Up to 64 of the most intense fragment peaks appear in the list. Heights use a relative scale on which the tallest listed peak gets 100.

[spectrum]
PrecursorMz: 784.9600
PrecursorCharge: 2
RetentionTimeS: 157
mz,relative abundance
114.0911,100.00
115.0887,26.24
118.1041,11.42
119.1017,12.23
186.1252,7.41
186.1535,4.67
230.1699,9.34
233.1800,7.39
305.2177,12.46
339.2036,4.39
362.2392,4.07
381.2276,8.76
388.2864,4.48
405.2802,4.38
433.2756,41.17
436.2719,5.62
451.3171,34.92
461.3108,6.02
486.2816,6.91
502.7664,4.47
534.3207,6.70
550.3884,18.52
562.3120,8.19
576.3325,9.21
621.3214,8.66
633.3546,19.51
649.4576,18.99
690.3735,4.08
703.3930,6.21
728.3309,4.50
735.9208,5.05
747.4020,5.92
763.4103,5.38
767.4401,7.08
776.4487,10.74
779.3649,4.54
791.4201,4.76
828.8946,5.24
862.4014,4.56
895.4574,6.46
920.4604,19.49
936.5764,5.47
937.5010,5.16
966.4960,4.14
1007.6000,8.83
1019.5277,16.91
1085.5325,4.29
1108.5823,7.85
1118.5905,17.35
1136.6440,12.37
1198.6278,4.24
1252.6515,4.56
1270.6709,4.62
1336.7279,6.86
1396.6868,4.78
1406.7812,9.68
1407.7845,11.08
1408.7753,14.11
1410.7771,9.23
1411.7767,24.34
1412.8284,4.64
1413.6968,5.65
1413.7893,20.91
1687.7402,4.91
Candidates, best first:
- (+304.21)-QEAGTEVVK(+304.21), 0.99
Precursor error: -0.8 ppm | Matched intensity: 35% | Cleavages seen: 8 of 8 | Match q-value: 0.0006 | Source protein: Malate dehydrogenase, mitochondrial (MDH2, P40926) | Observed mass: 1567.905 Da | Termini: one end was not made by the enzyme | Order not fixed by the main ion series: none
Explained peaks:
b1	433.2756
y1	451.3171
b3	633.3546
b6	920.4604
y3	649.4576
y2	550.3884
b8	1118.5905
b7	1019.5277
y8	1136.6440
precursor-NH3(2+)	776.4487
y7	1007.6000
b2	562.3120
a2	534.3207
y6	936.5764
b5	791.4201
a1	405.2802
b4	690.3735

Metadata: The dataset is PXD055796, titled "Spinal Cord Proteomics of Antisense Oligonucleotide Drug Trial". The sample was prepared from Homo sapiens. Conditions of this sample: run type: fraction series; material: spinal cord tissue; extract: high-pH reversed-phase peptide fraction; fraction: 56. Enzyme: trypsin. The mass spectrometer used was Orbitrap Astral, with HCD as the fragmentation method.